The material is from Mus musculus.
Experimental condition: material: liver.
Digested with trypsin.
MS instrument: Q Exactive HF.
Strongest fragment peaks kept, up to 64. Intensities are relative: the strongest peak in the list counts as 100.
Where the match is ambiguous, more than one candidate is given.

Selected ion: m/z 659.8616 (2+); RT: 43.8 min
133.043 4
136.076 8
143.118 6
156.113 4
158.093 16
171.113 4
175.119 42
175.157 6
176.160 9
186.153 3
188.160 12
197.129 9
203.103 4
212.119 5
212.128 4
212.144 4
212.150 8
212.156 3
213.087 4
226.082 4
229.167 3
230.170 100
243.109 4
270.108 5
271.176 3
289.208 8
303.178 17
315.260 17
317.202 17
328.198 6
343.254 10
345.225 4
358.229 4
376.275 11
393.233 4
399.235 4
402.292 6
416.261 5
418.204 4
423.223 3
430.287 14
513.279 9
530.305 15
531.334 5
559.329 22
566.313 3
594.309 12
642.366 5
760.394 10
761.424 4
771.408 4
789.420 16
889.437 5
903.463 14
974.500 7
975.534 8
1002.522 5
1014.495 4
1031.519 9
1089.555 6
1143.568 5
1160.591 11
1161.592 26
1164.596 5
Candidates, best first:
1. (+229.16)-SLETENAGLR (confidence 99%)
Mods: a TMT 6/10/11-plex tag on the N-terminus | Chemical formula: C52[13C]4H96N15[15N]O20 | Calculated mass: 1317.7091 Da | Intensity explained: 60% | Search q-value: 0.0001 | Protein: Prelamin-A/C (Lmna, P48678) | Protein's organism: Mus musculus | Measured neutral mass: 1317.709 Da | Order taken from the database: T4-E5
Peak labels:
internal GL-CO 143.118
y1-NH3 158.093
internal GL 171.113
y1 175.119
cleaved tag 230.170
internal NAG 243.109
y2-NH3 271.176
a1 289.208
b1 317.202
y3-NH3 328.198
y3 345.225
y4-NH3 399.235
a2 402.292
y4 416.261
b2 430.287
y5-NH3 513.279
y5 530.305
a3 531.334
b3 559.329
b4-H2O 642.366
y7 760.394
a5 761.424
b5-H2O 771.408
b5 789.420
y8 889.437
b6 903.463
b7 974.500
y9 1002.522
b8-NH3 1014.495
b8 1031.519